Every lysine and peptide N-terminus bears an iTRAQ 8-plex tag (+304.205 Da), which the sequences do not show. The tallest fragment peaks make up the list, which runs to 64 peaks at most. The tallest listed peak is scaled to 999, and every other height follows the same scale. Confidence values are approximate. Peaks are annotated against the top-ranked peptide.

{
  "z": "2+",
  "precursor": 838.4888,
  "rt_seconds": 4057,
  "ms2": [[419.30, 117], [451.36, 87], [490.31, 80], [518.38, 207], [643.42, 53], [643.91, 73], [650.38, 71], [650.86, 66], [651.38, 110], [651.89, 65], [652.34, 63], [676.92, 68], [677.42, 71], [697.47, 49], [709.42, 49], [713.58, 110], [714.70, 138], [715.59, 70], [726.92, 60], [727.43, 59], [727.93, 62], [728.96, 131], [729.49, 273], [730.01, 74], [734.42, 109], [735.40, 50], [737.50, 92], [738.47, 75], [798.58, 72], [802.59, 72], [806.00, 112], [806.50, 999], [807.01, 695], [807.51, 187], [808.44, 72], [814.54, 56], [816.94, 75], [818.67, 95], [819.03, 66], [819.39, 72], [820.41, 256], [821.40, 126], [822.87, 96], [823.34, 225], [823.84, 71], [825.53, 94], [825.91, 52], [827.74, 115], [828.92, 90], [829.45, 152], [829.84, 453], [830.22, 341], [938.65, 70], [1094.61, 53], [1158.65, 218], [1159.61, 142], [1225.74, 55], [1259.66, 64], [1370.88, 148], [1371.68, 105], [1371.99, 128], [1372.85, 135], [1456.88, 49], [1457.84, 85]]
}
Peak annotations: 451.36 is y1; 697.47 is y3; 1158.65 is y7; 419.30 is b1; 518.38 is b2; 729.49 is b4; 1225.74 is b8; 825.53 is b5-NH3; 814.54 is a5; 490.31 is a2 or b6^2; 829.84 is prec-H2O^2; 1159.61 is y7 isotope
Likeliest peptide: NVPNLHVM[Oxidation]K
Estimated confidence: good
Modified residues: oxidation on M8; Matched intensity: 22%; Backbone bonds with an ion: 5 of 8; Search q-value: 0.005; Measured neutral mass: 1674.963 Da; Stretches of unproven order: P3-N4, L5-H6, V7-M8

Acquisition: Species: Rattus norvegicus. Sample conditions: strain: Sprague Dawley; material: primary neonatal cardiomyocytes; treatment: anti-Flag immunoprecipitation; medium: DMEM/F12 with 10% fetal bovine serum; mixed conditions: 3 Flag-MEF2A transfected and 3 non-transfected control IPs. Digestion: trypsin. Instrument used: Orbitrap Fusion. Fragmentation used: CID. Expect fragment mass errors of up to 0.5 m/z.